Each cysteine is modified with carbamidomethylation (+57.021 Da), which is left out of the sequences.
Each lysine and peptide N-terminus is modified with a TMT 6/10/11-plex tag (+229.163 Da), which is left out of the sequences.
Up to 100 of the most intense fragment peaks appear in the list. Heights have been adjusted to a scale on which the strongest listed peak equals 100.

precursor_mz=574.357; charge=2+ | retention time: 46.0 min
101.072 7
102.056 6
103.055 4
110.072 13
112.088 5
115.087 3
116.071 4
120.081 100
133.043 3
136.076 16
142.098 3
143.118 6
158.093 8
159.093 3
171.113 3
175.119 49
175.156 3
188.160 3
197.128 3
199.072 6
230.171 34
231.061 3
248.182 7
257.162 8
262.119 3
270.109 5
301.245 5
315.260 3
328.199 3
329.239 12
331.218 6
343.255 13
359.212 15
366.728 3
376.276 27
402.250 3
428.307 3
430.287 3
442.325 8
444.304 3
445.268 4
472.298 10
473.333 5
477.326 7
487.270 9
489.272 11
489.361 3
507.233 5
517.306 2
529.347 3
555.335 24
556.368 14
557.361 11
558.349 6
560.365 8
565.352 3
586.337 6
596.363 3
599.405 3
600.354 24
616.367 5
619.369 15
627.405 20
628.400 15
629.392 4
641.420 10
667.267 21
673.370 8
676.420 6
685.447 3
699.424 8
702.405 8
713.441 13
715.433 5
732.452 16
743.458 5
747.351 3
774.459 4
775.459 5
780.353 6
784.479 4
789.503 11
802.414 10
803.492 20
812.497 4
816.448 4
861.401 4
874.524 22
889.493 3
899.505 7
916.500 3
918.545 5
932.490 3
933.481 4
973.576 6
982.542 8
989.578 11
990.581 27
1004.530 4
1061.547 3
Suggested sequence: ELFLAAVR (prob. 99%)
Modified residues: only the fixed ones
Molecular formula: C51[13C]4H91N12[15N]O13
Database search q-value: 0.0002
Organism: Rattus norvegicus
Order not fixed by the main ion series: none
Identified fragments: 120.081 is F immonium; 175.119 is y_1; 230.171 is tag ion; 874.524 is b_6; 803.492 is b_5; 732.452 is b_4; 359.212 is b_1; 619.369 is b_3; 789.503 is y_7; 472.298 is b_2; 158.093 is y_1-17; 257.162 is y_2-17; 676.420 is y_6; 102.056 is E immonium; 331.218 is a_1; 973.576 is b_7; 112.088 is R-17 immonium; 328.199 is y_3-17; 565.352 is prec-18^2+; 529.347 is y_5; 444.304 is a_2

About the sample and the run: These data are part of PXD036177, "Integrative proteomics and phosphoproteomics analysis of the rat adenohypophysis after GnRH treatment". Taxonomy: Rattus norvegicus. The sample: material: adenohypophysis; multiplexed conditions: negative control and GnRH (gonadorelin) treated. Digestion protease: trypsin. Instrument used: Q Exactive HF. Fragmentation used: HCD.